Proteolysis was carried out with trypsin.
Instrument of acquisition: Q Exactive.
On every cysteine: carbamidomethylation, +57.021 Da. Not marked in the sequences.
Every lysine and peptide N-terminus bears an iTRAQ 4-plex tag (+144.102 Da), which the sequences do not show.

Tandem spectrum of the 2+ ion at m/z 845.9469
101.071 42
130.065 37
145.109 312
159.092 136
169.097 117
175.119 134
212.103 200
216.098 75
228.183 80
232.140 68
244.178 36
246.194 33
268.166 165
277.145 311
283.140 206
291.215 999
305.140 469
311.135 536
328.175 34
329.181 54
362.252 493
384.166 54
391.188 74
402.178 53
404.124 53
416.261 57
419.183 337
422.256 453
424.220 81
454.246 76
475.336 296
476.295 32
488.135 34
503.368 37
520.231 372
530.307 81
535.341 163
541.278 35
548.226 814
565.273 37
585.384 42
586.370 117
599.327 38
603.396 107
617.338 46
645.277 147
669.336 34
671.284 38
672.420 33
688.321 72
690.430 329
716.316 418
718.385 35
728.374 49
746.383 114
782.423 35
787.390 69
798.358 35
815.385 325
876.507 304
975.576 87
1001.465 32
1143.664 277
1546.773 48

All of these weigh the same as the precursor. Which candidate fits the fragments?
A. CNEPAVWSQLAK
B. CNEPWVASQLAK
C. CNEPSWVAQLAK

A
Ion matches (b and y): 15 for A, 11 for B and 9 for C.

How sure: 0.99
Peak assignments: 291.215 = y1; 548.226 = b3; 362.252 = y2; 305.140 = b1; 716.316 = b5; 520.231 = a3; 419.183 = b2; 690.430 = y5; 815.385 = b6; 145.109 = cleaved tag; 277.145 = a1; 876.507 = y6; 475.336 = y3; 1143.664 = y9; 268.166 = int PAV; 645.277 = b4; 159.092 = imm. W; 169.097 = int PA; 586.370 = y4-17; 603.396 = y4; 975.576 = y7; 454.246 = int PAVW; 216.098 = int SQ; 391.188 = a2; 688.321 = a5; 787.390 = a6; 384.166 = int WSQ-18; 329.181 = int SQL; 402.178 = int WSQ; 585.384 = y4-18; 101.071 = imm. Q; 541.278 = int PAVWS; 798.358 = b6-17; 669.336 = int PAVWSQ; 672.420 = y5-18; 1001.465 = b7